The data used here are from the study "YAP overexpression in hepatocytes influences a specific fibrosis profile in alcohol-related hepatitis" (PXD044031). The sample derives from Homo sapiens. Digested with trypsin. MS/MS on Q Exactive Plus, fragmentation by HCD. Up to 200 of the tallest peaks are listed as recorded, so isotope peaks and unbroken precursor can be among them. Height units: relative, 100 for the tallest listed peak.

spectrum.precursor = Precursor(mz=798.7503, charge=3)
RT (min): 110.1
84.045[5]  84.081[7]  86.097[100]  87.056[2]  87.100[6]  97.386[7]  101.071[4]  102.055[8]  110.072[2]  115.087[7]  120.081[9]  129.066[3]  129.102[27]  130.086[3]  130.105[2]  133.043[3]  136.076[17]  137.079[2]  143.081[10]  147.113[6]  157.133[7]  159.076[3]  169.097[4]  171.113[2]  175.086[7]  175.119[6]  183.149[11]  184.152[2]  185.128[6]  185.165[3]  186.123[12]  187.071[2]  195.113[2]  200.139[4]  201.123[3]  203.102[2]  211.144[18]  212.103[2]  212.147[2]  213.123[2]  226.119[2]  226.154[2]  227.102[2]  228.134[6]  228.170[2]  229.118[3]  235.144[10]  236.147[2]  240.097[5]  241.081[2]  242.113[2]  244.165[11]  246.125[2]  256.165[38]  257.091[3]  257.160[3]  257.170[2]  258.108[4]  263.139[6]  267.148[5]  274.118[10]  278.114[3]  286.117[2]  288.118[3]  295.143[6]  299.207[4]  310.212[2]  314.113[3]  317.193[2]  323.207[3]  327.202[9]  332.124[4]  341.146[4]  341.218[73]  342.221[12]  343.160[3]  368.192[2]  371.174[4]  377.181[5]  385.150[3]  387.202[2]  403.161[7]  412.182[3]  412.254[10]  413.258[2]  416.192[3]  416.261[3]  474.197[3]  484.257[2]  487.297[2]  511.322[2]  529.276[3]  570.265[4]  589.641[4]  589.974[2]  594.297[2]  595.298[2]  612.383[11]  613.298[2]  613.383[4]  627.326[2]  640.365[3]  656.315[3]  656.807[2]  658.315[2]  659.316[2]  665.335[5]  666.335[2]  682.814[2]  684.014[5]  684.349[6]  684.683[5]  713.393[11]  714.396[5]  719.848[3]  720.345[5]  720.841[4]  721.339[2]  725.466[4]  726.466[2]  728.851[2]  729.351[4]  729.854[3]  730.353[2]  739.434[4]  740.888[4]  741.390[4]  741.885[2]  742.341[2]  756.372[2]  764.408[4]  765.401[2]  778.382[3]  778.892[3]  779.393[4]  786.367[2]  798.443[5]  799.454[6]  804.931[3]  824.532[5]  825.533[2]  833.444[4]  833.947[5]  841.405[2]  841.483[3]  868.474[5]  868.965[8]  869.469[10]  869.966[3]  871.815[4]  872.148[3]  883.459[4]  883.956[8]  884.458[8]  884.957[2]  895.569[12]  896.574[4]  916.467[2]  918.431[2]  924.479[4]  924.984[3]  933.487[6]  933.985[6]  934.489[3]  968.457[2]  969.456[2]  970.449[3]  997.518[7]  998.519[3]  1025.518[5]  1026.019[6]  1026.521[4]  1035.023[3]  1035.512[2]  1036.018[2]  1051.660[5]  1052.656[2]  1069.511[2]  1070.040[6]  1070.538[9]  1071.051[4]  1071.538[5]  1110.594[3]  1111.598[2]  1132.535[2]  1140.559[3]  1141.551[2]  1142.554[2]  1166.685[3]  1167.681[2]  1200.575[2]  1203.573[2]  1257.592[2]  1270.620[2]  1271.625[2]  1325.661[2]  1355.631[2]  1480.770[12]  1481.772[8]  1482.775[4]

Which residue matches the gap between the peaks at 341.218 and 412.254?
Gap 71.036: alanine (A), residue mass 71.037.

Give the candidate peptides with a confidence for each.
1. AAIAW[Oxidation]EAGKPLC[Carbamidomethyl]IEEVEVAPPK: 90%

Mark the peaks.
* 84.045 = imm(E-H2O)
* 84.081 = imm(K-NH3)
* 86.097 = imm(L/I)
* 87.100 = imm(L/I) M+1
* 101.071 = AG-CO internal
* 102.055 = imm(E)
* 115.087 = a2
* 129.066 = AG internal
* 129.102 = y1-H2O
* 130.086 = y1-NH3
* 130.105 = y1-H2O M+1
* 133.043 = imm(C(cam))
* 143.081 = b2
* 147.113 = y1
* 157.133 = AI-CO internal
* 169.097 = AP internal
* 171.113 = y3^2
* 183.149 = PL-CO internal
* 184.152 = PL-CO internal M+1
* 185.128 = AI internal
* 186.123 = GK internal
* 195.113 = PP internal
* 201.123 = EV-CO internal
* 211.144 = PL internal
* 212.147 = PL internal M+1
* 226.154 = y2-H2O
* 228.170 = a3
* 229.118 = EV internal
* 240.097 = EAG-H2O internal
* 244.165 = y2
* 246.125 = AW[Oxidation]-CO internal
* 256.165 = b3
* 257.160 = AGK internal
* 257.170 = b3 M+1
* 258.108 = EAG internal
* 274.118 = AW[Oxidation] internal
* 299.207 = a4
* 314.113 = W[Oxidation]E-H2O internal
* 323.207 = y3-H2O
* 327.202 = b4
* 332.124 = W[Oxidation]E internal
* 341.218 = y3
* 342.221 = y3 M+1
* 371.174 = PLC[Carbamidomethyl] internal
* 385.150 = AW[Oxidation]E-H2O internal
* 387.202 = IAW[Oxidation] internal
* 403.161 = AW[Oxidation]E internal
* 412.254 = y4
* 413.258 = y4 M+1
* 474.197 = AW[Oxidation]EA internal
* 484.257 = PLC[Carbamidomethyl]I internal
* 511.322 = y5
* 529.276 = b5
* 613.298 = PLC[Carbamidomethyl]IE internal
* 640.365 = y6
* 658.315 = b6
* 729.351 = b7
* 730.353 = b7 M+1
* 739.434 = y7
* 740.888 = y13^2
* 741.390 = y13^2 M+1
* 742.341 = PLC[Carbamidomethyl]IEE internal
* 804.931 = y14^2
* 833.444 = y15^2
* 833.947 = y15^2 M+1
* 868.474 = y8
* 868.965 = y16^2
* 869.469 = y16^2 M+1
* 869.966 = y16^2 M+2
* 924.479 = y17-H2O^2
* 924.984 = y17-H2O^2 M+1
* 933.487 = y17^2
* 933.985 = y17^2 M+1
* 934.489 = y17^2 M+2
* 997.518 = y9
* 998.519 = y9 M+1
* 1025.518 = y18-H2O^2
* 1026.019 = y18-H2O^2 M+1
* 1026.521 = y18-H2O^2 M+2
* 1070.040 = y19^2
* 1070.538 = y19^2 M+1
* 1110.594 = y10
* 1111.598 = y10 M+1
* 1270.620 = y11
* 1271.625 = y11 M+1
* 1480.770 = y13
* 1481.772 = y13 M+1
* 1482.775 = y13 M+2

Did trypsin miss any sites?
Zero missed sites.

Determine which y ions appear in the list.
y1, y2, y3, y4, y5, y6, y7, y8, y9, y10, y11, y13, y14, y15, y16, y17 and y19.

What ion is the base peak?
The ion imm(L/I) gives the peak at m/z 86.097; it corresponds to the immonium ion of leucine or isoleucine.

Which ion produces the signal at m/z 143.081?
What appears at m/z 143.081 is b2, namely the first 2 residues (AA), charge 1+.